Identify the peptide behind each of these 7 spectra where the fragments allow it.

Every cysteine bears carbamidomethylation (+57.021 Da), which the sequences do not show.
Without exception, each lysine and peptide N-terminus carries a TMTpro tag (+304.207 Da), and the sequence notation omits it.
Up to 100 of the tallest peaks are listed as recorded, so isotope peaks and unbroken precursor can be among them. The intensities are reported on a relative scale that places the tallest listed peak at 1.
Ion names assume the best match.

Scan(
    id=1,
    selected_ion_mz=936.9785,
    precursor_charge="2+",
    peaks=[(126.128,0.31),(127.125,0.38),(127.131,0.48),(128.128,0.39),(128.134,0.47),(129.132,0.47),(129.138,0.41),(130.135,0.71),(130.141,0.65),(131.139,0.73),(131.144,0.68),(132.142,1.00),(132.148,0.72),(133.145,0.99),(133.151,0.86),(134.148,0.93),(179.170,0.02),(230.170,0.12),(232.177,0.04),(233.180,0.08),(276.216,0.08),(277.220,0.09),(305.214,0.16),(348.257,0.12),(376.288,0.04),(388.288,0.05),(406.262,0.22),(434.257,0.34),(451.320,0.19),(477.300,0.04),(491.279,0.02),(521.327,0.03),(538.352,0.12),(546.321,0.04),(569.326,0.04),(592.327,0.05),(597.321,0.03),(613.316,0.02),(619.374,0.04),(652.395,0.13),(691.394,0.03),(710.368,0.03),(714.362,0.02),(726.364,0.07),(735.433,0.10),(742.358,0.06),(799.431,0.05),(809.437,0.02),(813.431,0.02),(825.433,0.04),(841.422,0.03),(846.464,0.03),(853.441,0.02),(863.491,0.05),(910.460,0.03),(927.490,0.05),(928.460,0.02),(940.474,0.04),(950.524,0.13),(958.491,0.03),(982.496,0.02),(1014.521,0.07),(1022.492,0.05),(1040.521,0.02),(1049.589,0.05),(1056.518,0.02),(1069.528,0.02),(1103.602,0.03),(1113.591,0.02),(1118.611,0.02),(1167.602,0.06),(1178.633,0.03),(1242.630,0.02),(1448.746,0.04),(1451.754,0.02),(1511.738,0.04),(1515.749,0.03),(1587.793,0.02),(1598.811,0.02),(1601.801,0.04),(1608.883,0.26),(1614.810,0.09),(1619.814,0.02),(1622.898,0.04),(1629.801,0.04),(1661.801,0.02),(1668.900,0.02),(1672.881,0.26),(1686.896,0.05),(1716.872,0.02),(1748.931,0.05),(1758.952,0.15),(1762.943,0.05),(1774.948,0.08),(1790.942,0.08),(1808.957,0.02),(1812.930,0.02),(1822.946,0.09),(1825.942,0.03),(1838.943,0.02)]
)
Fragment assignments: no assignments
Proposed sequence: no peptide assigned

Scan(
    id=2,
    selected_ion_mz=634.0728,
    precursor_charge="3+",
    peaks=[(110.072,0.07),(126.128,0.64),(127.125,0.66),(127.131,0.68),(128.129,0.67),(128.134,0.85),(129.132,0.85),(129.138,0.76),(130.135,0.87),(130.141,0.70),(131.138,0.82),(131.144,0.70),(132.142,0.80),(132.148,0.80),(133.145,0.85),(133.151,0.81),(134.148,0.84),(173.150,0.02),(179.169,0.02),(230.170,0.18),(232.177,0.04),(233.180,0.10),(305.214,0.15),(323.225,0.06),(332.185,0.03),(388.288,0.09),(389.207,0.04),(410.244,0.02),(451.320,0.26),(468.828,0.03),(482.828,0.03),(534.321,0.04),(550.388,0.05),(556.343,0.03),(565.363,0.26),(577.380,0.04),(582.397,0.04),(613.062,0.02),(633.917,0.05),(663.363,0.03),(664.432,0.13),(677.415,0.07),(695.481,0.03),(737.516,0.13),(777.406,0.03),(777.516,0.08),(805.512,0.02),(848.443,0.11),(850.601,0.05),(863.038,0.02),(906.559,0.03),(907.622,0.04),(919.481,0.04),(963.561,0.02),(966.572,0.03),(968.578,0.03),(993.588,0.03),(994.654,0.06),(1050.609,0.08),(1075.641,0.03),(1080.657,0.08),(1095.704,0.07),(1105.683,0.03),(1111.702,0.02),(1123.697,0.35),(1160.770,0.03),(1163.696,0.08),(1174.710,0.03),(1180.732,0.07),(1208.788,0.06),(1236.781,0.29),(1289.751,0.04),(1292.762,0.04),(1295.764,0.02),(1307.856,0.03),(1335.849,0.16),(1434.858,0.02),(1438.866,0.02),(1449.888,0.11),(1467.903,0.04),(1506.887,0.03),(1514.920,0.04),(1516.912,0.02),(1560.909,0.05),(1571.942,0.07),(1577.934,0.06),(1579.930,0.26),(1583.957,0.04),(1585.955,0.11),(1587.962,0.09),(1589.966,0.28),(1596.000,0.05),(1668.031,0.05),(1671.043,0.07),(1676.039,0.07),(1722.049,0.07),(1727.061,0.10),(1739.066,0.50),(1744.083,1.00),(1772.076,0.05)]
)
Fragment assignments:
  451.320 y1
  906.559 y5
  993.588 y6
  1163.696 y8
  737.516 b1
  907.622 b3
  994.654 b4
  1449.888 b8
  777.516 b2-NH3
  305.214 intact tag
  126.128 reporter ion
  127.125 reporter ion
  127.131 reporter ion
  128.129 reporter ion
  128.134 reporter ion
  129.132 reporter ion
  129.138 reporter ion
  130.135 reporter ion
  130.141 reporter ion
  131.138 reporter ion
  131.144 reporter ion
  132.142 reporter ion
  132.148 reporter ion
  133.145 reporter ion
  133.151 reporter ion
  134.148 reporter ion
Proposed sequence: KGISVDQIK
How sure: 25%

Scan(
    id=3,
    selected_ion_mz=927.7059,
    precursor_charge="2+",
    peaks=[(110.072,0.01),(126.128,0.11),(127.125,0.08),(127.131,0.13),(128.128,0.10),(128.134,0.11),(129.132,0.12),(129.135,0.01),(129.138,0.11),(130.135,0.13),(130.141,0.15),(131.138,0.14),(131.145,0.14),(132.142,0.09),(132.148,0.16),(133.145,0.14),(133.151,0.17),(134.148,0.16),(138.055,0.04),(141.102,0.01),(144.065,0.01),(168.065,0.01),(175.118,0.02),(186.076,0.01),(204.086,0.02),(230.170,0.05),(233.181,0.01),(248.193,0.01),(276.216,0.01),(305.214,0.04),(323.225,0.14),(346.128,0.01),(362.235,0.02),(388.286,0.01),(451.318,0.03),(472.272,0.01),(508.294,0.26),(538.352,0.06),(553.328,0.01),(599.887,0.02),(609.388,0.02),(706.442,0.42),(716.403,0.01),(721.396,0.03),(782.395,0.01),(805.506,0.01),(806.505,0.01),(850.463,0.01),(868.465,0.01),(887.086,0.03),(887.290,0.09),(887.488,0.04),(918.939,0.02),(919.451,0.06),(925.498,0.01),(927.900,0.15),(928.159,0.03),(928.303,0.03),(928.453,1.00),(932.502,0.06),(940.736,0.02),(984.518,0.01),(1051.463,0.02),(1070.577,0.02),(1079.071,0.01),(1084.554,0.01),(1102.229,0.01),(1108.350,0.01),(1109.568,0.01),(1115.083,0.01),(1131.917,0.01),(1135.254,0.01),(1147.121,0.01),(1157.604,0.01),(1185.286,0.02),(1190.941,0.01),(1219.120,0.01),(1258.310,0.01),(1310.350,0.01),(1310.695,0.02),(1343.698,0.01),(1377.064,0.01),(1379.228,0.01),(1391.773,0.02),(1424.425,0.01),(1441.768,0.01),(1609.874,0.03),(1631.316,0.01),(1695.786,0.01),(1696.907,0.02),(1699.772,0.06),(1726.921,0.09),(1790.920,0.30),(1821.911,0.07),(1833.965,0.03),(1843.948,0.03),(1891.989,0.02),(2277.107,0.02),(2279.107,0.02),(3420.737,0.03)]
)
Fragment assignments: no assignments
Proposed sequence: no confident match

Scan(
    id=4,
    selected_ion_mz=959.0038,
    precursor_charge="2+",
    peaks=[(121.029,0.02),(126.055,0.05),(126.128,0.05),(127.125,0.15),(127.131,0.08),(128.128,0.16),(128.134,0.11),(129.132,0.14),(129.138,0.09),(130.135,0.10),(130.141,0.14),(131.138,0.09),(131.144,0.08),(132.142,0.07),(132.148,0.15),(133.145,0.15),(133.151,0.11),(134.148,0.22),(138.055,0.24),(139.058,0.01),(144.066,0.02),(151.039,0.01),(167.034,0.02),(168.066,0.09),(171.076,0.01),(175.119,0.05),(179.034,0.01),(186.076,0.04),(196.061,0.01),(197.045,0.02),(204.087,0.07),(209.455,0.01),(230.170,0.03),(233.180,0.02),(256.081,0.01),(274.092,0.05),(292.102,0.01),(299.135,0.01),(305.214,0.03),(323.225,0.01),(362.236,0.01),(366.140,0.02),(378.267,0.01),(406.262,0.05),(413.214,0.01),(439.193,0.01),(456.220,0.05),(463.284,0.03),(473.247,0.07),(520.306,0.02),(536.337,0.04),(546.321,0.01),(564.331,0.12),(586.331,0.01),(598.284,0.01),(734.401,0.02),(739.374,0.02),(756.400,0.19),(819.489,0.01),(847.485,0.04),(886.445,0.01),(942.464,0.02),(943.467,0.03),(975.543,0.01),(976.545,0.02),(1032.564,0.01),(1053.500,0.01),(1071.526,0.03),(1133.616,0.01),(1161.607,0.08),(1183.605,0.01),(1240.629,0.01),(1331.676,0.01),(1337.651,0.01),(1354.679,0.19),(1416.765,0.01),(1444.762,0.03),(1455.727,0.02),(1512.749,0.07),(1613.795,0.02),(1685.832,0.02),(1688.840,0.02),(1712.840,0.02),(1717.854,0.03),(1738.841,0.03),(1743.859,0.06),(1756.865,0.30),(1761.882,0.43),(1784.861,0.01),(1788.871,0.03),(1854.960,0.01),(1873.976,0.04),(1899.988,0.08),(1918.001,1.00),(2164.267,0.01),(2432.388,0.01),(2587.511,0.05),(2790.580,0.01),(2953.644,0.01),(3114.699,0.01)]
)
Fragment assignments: no assignments
Proposed sequence: no reliable match

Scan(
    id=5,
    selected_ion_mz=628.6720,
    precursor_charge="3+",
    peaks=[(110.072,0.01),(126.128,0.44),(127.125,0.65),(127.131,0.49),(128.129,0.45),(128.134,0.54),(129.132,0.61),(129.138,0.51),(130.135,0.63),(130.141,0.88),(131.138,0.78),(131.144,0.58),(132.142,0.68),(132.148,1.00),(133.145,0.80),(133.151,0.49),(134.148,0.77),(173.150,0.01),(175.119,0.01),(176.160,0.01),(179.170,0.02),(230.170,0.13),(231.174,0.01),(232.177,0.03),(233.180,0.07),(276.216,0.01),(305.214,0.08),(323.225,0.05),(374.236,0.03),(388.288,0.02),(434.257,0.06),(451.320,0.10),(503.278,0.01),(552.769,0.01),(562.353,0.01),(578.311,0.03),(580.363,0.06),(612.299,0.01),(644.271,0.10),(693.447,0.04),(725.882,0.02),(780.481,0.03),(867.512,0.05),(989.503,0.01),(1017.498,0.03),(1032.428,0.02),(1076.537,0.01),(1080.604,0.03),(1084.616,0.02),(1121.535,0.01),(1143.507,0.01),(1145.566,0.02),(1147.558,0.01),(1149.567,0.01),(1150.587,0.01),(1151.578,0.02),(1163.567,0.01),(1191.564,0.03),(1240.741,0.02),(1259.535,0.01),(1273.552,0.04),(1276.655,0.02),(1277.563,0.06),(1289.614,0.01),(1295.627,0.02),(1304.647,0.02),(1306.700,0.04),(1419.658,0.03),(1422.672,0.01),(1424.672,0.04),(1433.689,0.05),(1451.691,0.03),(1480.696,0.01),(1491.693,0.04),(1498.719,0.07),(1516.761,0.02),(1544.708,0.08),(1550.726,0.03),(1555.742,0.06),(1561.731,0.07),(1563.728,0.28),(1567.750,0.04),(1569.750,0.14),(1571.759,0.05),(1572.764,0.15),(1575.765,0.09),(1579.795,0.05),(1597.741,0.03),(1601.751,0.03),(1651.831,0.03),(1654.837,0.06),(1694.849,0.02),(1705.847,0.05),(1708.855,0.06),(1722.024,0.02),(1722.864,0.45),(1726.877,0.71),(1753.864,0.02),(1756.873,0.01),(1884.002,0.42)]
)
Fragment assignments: no assignments
Proposed sequence: unassigned

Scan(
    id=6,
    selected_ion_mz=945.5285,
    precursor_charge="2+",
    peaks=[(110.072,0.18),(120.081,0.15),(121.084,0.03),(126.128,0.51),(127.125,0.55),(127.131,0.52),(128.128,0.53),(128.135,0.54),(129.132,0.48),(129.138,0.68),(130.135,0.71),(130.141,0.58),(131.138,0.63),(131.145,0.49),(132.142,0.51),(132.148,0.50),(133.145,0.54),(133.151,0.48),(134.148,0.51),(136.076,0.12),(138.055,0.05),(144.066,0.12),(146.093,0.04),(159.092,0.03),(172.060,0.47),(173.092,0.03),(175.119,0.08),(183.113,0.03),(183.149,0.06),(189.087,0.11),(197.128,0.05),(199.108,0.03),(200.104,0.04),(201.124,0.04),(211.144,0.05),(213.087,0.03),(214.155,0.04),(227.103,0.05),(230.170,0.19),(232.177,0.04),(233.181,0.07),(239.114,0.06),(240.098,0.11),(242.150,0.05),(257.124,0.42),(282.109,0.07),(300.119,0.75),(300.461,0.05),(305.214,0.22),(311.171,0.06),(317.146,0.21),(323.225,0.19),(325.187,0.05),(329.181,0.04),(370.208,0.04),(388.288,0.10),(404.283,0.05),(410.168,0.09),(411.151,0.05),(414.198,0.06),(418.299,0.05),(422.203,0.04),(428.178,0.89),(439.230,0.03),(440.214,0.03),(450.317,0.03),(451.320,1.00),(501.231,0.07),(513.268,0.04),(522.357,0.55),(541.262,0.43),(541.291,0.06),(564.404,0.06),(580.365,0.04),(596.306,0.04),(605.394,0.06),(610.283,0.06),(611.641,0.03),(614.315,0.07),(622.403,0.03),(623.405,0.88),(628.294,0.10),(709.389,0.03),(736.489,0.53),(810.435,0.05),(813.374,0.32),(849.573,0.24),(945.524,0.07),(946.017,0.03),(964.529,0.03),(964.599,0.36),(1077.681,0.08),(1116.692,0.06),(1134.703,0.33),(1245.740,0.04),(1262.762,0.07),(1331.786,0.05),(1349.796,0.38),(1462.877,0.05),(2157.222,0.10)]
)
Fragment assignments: no assignments
Proposed sequence: unknown

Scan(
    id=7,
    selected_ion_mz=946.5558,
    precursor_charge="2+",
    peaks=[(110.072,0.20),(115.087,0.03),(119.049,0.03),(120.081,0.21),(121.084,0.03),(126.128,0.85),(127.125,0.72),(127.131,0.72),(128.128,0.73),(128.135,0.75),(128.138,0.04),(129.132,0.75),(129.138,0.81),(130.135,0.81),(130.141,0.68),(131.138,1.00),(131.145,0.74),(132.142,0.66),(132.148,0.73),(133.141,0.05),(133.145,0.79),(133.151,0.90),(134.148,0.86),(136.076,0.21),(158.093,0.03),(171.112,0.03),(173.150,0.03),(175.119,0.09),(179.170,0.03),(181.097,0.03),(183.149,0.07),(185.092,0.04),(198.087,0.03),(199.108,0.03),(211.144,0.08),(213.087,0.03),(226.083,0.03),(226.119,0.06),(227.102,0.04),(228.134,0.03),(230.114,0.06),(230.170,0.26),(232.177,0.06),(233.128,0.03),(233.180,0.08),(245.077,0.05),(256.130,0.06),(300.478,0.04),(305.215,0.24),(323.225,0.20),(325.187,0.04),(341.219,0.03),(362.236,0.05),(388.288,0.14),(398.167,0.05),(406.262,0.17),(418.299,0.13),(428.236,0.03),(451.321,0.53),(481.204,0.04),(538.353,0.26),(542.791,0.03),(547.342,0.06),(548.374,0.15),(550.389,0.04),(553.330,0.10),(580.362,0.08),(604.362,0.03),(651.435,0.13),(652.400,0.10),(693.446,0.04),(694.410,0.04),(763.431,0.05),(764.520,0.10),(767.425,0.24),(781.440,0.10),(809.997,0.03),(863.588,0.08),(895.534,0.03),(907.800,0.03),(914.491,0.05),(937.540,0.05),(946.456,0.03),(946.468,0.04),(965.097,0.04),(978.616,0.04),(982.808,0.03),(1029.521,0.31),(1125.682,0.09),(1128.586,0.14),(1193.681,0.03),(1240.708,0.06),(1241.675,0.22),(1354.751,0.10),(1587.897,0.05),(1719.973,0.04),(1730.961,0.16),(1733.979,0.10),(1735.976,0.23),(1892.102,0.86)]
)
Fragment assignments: no assignments
Proposed sequence: unassigned

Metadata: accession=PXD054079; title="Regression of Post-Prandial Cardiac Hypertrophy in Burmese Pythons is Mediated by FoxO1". Material from Python bivittatus was analysed. Digestion enzyme: trypsin. MS instrument: Q Exactive HF-X. Charge deconvolution was applied to those fragments whose charge was readable.